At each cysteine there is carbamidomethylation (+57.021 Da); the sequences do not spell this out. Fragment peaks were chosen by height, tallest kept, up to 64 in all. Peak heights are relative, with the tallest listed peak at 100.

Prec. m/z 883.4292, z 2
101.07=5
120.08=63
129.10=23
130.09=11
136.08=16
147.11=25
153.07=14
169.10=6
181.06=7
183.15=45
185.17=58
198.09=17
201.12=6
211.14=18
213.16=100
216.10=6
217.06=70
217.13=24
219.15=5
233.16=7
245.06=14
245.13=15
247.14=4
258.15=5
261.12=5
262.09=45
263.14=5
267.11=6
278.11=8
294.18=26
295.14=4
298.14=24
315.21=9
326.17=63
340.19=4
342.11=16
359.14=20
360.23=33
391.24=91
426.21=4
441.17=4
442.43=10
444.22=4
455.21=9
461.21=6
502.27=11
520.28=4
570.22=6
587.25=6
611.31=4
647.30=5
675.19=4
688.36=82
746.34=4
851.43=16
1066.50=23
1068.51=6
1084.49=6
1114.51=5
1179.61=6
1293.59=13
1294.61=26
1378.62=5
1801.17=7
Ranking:
  M[+15.9949]NPLDLSQYPAEPFK 0.99
Mods: oxidation on M1
Theoretical neutral mass: 1764.8393 Da
Precursor mass error: +2.6 ppm
Share of listed intensity explained: 65%
Cleavages seen: 11 of 14
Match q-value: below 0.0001
Order not shown by the fragments: M1-N2, S7-Q8, P10-A11
What each peak is: 391.24 = y3, 688.36 = y6, 120.08 = immonium F, 326.17 = internal PLD, 262.09 = b2, 183.15 = internal PL-CO, 294.18 = y2, 1294.61 = y11, 147.11 = y1, 217.13 = internal PF-CO, 298.14 = internal PAE, 1066.50 = y9, 129.10 = y1-H2O, 359.14 = b3, 211.14 = internal PL, 198.09 = b2-CH4SO, 851.43 = y7, 342.11 = b3-NH3, 136.08 = immonium Y, 245.13 = internal PF, 245.06 = b2-NH3, 502.27 = y4-H2O, 130.09 = y1-NH3, 1179.61 = y10, 201.12 = internal LS, 216.10 = internal SQ, 169.10 = internal PA, 461.21 = internal YPAE, 570.22 = b5-NH3, 587.25 = b5, 261.12 = internal YP, 101.07 = immonium Q, 295.14 = b3-CH4SO, 520.28 = y4

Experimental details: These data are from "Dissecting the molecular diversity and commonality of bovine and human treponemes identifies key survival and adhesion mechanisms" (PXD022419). Sample conditions: material: cell pellet. Peptides were generated by digestion with trypsin. The experiment used Q Exactive as its mass spectrometer.